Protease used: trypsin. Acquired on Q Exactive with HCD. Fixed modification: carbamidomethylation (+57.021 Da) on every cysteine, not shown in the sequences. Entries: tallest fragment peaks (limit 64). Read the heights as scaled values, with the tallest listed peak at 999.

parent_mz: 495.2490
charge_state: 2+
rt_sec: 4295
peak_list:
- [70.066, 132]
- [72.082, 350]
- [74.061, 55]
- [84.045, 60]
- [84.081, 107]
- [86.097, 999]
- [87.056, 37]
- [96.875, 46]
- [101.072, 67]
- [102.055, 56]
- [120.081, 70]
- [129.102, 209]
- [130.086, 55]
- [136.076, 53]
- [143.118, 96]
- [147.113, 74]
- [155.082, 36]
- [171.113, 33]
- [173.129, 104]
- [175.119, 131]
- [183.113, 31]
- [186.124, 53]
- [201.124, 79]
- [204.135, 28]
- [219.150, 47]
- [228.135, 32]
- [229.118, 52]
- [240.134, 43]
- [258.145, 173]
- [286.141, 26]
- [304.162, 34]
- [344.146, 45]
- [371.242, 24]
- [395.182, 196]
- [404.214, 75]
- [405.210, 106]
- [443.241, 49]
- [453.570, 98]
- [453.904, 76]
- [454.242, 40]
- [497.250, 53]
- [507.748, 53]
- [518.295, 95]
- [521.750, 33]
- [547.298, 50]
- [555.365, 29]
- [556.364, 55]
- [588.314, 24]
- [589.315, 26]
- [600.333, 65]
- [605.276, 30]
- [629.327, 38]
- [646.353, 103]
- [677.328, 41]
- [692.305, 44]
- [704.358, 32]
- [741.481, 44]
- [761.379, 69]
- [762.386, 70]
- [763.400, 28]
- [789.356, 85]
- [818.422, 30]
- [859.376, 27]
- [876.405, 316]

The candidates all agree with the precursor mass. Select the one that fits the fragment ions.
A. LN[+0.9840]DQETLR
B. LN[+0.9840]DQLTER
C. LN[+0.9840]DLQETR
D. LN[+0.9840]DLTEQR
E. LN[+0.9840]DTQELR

Candidate B, LN[+0.9840]DQLTER.

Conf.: very strong, 99%
What each peak is:
74.061 → imm(T)
84.045 → imm(E-H2O)
86.097 → imm(L/I)
101.072 → imm(Q)
102.055 → imm(E)
175.119 → y1
201.124 → a2
229.118 → b2
304.162 → y2
344.146 → b3
405.210 → y3
518.295 → y4
629.327 → y5-NH3
646.353 → y5
761.379 → y6
859.376 → y7-NH3
876.405 → y7